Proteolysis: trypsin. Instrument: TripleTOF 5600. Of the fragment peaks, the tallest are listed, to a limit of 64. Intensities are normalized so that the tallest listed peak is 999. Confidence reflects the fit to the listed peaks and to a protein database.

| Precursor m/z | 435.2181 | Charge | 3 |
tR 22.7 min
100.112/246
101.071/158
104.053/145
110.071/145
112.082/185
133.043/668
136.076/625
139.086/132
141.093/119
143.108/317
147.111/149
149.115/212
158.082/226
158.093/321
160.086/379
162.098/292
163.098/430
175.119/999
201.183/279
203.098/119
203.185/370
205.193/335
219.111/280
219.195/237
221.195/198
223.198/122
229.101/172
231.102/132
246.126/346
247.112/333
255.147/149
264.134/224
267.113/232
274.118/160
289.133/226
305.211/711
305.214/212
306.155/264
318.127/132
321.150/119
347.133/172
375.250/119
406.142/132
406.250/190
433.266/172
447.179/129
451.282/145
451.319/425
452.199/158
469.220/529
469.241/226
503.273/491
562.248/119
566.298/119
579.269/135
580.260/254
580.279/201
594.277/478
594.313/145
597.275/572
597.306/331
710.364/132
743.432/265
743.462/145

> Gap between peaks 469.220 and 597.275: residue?
The spacing comes out at 128.055. That corresponds to glutamine (Q), residue mass 128.059.

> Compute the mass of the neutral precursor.
From (m/z − 1.00728) × 3 we get 1302.632 Da.

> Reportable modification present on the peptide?
Yes, it is modified: an iTRAQ 8-plex tag on the N-terminus and carbamidomethylation on C2.

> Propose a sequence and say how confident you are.
  [iTRAQ8plex]-EC[Carbamidomethyl]IQYMR	high

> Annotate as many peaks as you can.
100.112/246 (n/a)
101.071/158 (Imm-Q)
104.053/145 (Imm-M)
110.071/145 (n/a)
112.082/185 (n/a)
133.043/668 (Imm-C(cam))
136.076/625 (Imm-Y)
139.086/132 (n/a)
141.093/119 (n/a)
143.108/317 (n/a)
147.111/149 (n/a)
149.115/212 (n/a)
158.082/226 (n/a)
158.093/321 (y1-NH3)
160.086/379 (n/a)
162.098/292 (n/a)
163.098/430 (n/a)
175.119/999 (y1)
201.183/279 (n/a)
203.098/119 (n/a)
203.185/370 (n/a)
205.193/335 (n/a)
219.111/280 (n/a)
219.195/237 (n/a)
221.195/198 (n/a)
223.198/122 (n/a)
229.101/172 (n/a)
231.102/132 (n/a)
246.126/346 (n/a)
247.112/333 (n/a)
255.147/149 (n/a)
264.134/224 (n/a)
267.113/232 (n/a)
274.118/160 (n/a)
289.133/226 (y2-NH3)
305.211/711 (whole tag)
305.214/212 (n/a)
306.155/264 (y2)
318.127/132 (n/a)
321.150/119 (n/a)
347.133/172 (n/a)
375.250/119 (n/a)
406.142/132 (n/a)
406.250/190 (a1)
433.266/172 (n/a)
447.179/129 (n/a)
451.282/145 (n/a)
451.319/425 (n/a)
452.199/158 (y3-NH3)
469.220/529 (y3)
469.241/226 (n/a)
503.273/491 (n/a)
562.248/119 (n/a)
566.298/119 (a2)
579.269/135 (y4-H2O)
580.260/254 (y4-NH3)
580.279/201 (n/a)
594.277/478 (b2)
594.313/145 (n/a)
597.275/572 (y4)
597.306/331 (n/a)
710.364/132 (y5)
743.432/265 (n/a)
743.462/145 (n/a)

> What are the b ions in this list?
b2.

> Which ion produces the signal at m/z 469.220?
The peak at m/z 469.220 is y3: the last 3 residues (YMR), charge 1+.

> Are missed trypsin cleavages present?
Zero missed sites.

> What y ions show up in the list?
y1, y2, y3, y4 and y5.